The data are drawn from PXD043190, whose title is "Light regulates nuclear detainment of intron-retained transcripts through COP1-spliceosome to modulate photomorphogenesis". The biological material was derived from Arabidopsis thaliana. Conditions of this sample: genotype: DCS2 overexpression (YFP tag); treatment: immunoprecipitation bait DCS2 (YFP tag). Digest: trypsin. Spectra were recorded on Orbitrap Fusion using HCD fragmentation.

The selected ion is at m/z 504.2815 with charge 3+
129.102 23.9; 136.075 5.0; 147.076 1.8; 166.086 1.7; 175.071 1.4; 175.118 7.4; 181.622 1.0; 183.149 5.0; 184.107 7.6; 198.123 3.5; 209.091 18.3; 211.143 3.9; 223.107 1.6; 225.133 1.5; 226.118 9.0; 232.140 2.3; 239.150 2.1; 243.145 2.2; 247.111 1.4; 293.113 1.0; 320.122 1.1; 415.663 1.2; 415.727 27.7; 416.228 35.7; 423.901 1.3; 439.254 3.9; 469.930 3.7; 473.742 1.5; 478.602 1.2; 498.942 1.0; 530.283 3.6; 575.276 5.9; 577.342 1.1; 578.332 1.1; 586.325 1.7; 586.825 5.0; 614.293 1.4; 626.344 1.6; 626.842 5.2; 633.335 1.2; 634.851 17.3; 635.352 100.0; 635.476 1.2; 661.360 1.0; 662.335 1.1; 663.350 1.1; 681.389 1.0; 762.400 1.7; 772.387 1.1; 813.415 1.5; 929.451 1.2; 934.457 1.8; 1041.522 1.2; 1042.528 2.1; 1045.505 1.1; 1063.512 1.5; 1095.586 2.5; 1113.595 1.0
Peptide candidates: {"NKPLLDVRPSSER": "90%"}
Modified residues: none
Theoretical neutral mass: 1509.8263 Da
Error: -2.4 ppm
Intensity explained: 23%
Cleavages seen: 5 of 12
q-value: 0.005
Peak labels: y7²⁺ (415.73), y11²⁺ (634.85), b2-NH3 (226.12), y1 (175.12), y5 (575.28), int PLLD (439.25), b2 (243.15), y10²⁺ (586.33), b2-H2O (225.13), y7-NH3 (813.42), y9-NH3 (1041.52), b6 (681.39)